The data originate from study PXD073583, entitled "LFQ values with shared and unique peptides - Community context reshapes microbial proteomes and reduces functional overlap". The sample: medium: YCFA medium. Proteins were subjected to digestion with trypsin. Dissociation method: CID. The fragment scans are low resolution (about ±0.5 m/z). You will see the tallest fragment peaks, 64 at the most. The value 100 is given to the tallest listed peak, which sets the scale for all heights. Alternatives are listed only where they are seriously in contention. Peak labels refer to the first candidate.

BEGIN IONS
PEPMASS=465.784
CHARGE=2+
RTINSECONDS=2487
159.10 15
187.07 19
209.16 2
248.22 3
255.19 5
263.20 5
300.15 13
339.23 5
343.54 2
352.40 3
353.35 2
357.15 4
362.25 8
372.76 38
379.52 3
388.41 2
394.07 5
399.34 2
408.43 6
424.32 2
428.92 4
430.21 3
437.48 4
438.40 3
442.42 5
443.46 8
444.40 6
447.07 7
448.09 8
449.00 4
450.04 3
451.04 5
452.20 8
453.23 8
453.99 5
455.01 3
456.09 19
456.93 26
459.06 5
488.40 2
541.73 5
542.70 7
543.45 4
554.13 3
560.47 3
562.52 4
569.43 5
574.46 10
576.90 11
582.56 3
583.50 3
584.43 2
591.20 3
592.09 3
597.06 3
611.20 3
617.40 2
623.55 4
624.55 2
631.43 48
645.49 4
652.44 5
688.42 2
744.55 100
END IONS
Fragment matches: {"y7": 744.55, "y6": 631.43, "y7(2+)": 372.76, "precursor-H2O(2+)": 456.93, "b2": 187.07, "a2": 159.10, "b3": 300.15, "y5": 574.46, "y3": 362.25, "b6": 569.43, "b4-H2O": 339.23, "y2": 248.22}
Match: SVLGLVNTK (98%)
Modifications: none; Formula: C41H75N11O13; Calculated monoisotopic mass: 929.5546 Da; Matched intensity: 56%; Backbone bonds with an ion: 5 of 8; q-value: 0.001; Measured neutral mass: 929.553 Da; Order taken from the database: S1-V2, L5-V6, T8-K9